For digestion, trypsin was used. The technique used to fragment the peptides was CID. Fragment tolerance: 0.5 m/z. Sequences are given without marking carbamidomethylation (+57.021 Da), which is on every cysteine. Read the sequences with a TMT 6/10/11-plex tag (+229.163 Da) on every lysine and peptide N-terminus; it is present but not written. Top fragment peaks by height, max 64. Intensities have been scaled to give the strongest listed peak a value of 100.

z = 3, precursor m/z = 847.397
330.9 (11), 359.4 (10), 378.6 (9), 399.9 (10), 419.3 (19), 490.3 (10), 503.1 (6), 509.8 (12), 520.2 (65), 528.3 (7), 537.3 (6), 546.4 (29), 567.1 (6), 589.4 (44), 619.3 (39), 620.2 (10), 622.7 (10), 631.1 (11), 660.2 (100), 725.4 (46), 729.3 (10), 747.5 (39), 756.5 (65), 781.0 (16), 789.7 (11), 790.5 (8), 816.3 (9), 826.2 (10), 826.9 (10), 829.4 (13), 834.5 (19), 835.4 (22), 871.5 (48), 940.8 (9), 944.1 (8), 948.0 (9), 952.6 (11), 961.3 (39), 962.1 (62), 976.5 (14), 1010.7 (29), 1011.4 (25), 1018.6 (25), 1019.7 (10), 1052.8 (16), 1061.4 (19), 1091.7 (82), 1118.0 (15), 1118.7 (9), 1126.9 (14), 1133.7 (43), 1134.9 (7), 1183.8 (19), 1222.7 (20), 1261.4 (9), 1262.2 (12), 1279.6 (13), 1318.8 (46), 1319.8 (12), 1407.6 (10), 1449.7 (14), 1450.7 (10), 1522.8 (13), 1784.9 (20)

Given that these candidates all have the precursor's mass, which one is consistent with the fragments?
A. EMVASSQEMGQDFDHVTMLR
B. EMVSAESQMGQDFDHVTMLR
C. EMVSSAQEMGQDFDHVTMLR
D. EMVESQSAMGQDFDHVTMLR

EMVASSQEMGQDFDHVTMLR (A). Ion matches (b and y): 36 for A, 33 for B, 34 for C and 31 for D.

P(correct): 99%
Annotated peaks: 330.9 -> b4^2; 359.4 -> b1; 419.3 -> y3; 490.3 -> b2; 509.8 -> y8^2; 520.2 -> y4; 546.4 -> b8^2; 567.1 -> y9^2; 589.4 -> b3; 619.3 -> y5; 620.2 -> y5+i; 660.2 -> y11^2; 725.4 -> y12^2; 747.5 -> b5; 756.5 -> y6; 781.0 -> y13-18^2; 834.5 -> b6; 835.4 -> b13^2; 871.5 -> y7; 952.6 -> b15-18^2; 961.3 -> b15^2; 976.5 -> y17^2; 1011.4 -> b16^2; 1018.6 -> y8; 1019.7 -> y8+i; 1052.8 -> b17-18^2; 1061.4 -> b17^2; 1091.7 -> y19^2 or b8; 1118.0 -> b18-18^2; 1133.7 -> y9; 1183.8 -> b19^2; 1222.7 -> b9; 1279.6 -> b10; 1318.8 -> y11; 1319.8 -> y11+i; 1407.6 -> b11; 1449.7 -> y12; 1450.7 -> y12+i; 1522.8 -> b12; 1784.9 -> b14